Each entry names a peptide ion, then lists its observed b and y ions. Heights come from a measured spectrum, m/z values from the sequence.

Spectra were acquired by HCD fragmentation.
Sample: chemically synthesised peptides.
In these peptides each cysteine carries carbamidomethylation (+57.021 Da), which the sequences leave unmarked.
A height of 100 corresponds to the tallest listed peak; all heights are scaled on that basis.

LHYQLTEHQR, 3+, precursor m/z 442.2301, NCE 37
* mass=175.1190;height=47 "y1"
* mass=220.6219;height=31 "y3^2"
* mass=251.1503;height=100 "b2"
* mass=303.1775;height=54 "y2"
* mass=335.6670;height=7 "y5^2"
* mass=392.2090;height=7 "y6^2"
* mass=414.2136;height=30 "b3"
* mass=440.2365;height=96 "y3"
* mass=456.2383;height=1 "y7^2"
* mass=537.7700;height=4 "y8^2"
* mass=542.2722;height=26 "b4"
* mass=569.2791;height=61 "y4"
* mass=655.3562;height=4 "b5"
* mass=670.3267;height=79 "y5"
* mass=783.4108;height=63 "y6"
* mass=911.4694;height=16 "y7"
* mass=1074.5327;height=8 "y8"

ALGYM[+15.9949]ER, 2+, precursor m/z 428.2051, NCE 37
* mass=175.1190;height=52 "y1"
* mass=185.1284;height=36 "b2"
* mass=242.1499;height=4 "b3"
* mass=304.1616;height=16 "y2"
* mass=451.1969;height=24 "y3"
* mass=614.2603;height=16 "y4"
* mass=671.2817;height=100 "y5"

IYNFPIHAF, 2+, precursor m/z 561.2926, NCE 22
* mass=166.0863;height=58 "y1"
* mass=237.1234;height=5 "y2"
* mass=277.1547;height=47 "b2"
* mass=374.1823;height=7 "y3"
* mass=391.1976;height=29 "b3"
* mass=423.2189;height=5 "y7^2"
* mass=443.2345;height=4 "b7^2"
* mass=478.7531;height=4 "b8^2"
* mass=504.7505;height=11 "y8^2"
* mass=584.3191;height=48 "y5"
* mass=731.3875;height=29 "y6"
* mass=845.4304;height=100 "y7"
* mass=1008.4938;height=29 "y8"

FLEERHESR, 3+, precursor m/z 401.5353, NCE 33
* mass=175.1190;height=22 "y1"
* mass=261.1598;height=4 "b2"
* mass=262.1510;height=44 "y2"
* mass=264.6299;height=4 "y4^2"
* mass=342.6805;height=16 "y5^2"
* mass=391.1936;height=7 "y3"
* mass=407.2017;height=42 "y6^2"
* mass=471.7230;height=88 "y7^2"
* mass=528.2651;height=100 "y8^2"

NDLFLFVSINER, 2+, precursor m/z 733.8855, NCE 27
* mass=175.1190;height=5 "y1"
* mass=230.0771;height=36 "b2"
* mass=304.1616;height=2 "y2"
* mass=343.1612;height=90 "b3"
* mass=418.2045;height=11 "y3"
* mass=489.2744;height=3 "y8^2"
* mass=490.2296;height=34 "b4"
* mass=531.2885;height=10 "y4"
* mass=603.3137;height=13 "b5"
* mass=618.3206;height=55 "y5"
* mass=717.3890;height=56 "y6"
* mass=750.3821;height=7 "b6"
* mass=849.4505;height=2 "b7"
* mass=864.4574;height=100 "y7"
* mass=977.5414;height=82 "y8"
* mass=1124.6099;height=60 "y9"
* mass=1237.6940;height=9 "y10"

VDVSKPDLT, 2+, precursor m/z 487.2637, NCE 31
* mass=120.0655;height=55 "y1"
* mass=215.1026;height=95 "b2"
* mass=233.1496;height=11 "y2"
* mass=314.1711;height=9 "b3"
* mass=445.2293;height=100 "y4"
* mass=573.3243;height=31 "y5"
* mass=660.3563;height=69 "y6"
* mass=741.3777;height=21 "b7"
* mass=759.4247;height=78 "y7"
* mass=854.4618;height=12 "b8"
* mass=874.4517;height=61 "y8"

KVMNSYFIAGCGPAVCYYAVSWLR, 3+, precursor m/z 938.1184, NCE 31
* mass=175.1190;height=38 "y1"
* mass=288.2030;height=17 "y2"
* mass=474.2823;height=13 "y3"
* mass=560.2861;height=8 "b5"
* mass=561.3143;height=46 "y4"
* mass=660.3828;height=27 "y5"
* mass=723.3494;height=12 "b6"
* mass=731.4199;height=42 "y6"
* mass=742.8714;height=8 "y12^2"
* mass=870.4178;height=21 "b7"
* mass=894.4832;height=48 "y7"
* mass=983.5019;height=25 "b8"
* mass=1054.5391;height=15 "b9"
* mass=1057.5465;height=42 "y8"
* mass=1217.5771;height=100 "y9"
* mass=1271.5912;height=12 "b11"
* mass=1316.6456;height=29 "y10"
* mass=1328.6125;height=8 "b12"
* mass=1387.6827;height=17 "y11"
* mass=1484.7355;height=15 "y12"
* mass=1496.7025;height=8 "b14"
* mass=1541.7570;height=8 "y13"

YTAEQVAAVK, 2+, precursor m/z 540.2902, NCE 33
* mass=147.1128;height=15 "y1"
* mass=246.1812;height=10 "y2"
* mass=265.1183;height=25 "b2"
* mass=317.2183;height=14 "y3"
* mass=388.2554;height=24 "y4"
* mass=465.1980;height=2 "b4"
* mass=487.3239;height=14 "y5"
* mass=615.3824;height=22 "y6"
* mass=744.4250;height=38 "y7"
* mass=815.4622;height=100 "y8"
* mass=834.3992;height=2 "b8"
* mass=916.5098;height=42 "y9"

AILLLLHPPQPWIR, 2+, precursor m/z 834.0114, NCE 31
* mass=175.1190;height=5 "y1"
* mass=185.1284;height=8 "b2"
* mass=288.2030;height=1 "y2"
* mass=298.2125;height=26 "b3"
* mass=411.2966;height=33 "b4"
* mass=447.2532;height=6 "y7^2"
* mass=515.7827;height=6 "y8^2"
* mass=524.3807;height=29 "b5"
* mass=571.3351;height=5 "y4"
* mass=572.3247;height=2 "y9^2"
* mass=637.4647;height=9 "b6"
* mass=685.4088;height=2 "y11^2"
* mass=741.9508;height=3 "y12^2"
* mass=774.5236;height=14 "b7"
* mass=796.4464;height=7 "y6"
* mass=893.4992;height=100 "y7"
* mass=1030.5581;height=33 "y8"
* mass=1096.6877;height=2 "b10"
* mass=1143.6422;height=14 "y9"
* mass=1256.7262;height=7 "y10"
* mass=1369.8103;height=2 "y11"

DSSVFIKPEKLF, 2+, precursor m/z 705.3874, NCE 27
* mass=166.0863;height=20 "y1"
* mass=203.0663;height=20 "b2"
* mass=279.1703;height=60 "y2"
* mass=290.0983;height=30 "b3"
* mass=389.1667;height=50 "b4"
* mass=407.2653;height=10 "y3"
* mass=511.3077;height=20 "y8^2"
* mass=536.2351;height=60 "b5"
* mass=560.8419;height=20 "y9^2"
* mass=604.3579;height=30 "y10^2"
* mass=622.8479;height=100 "b11^2"
* mass=633.3607;height=70 "y5"
* mass=647.8739;height=30 "y11^2"
* mass=649.3192;height=30 "b6"
* mass=761.4556;height=60 "y6"
* mass=874.5397;height=50 "y7"
* mass=1003.5095;height=10 "b9"
* mass=1021.6081;height=90 "y8"
* mass=1131.6045;height=40 "b10"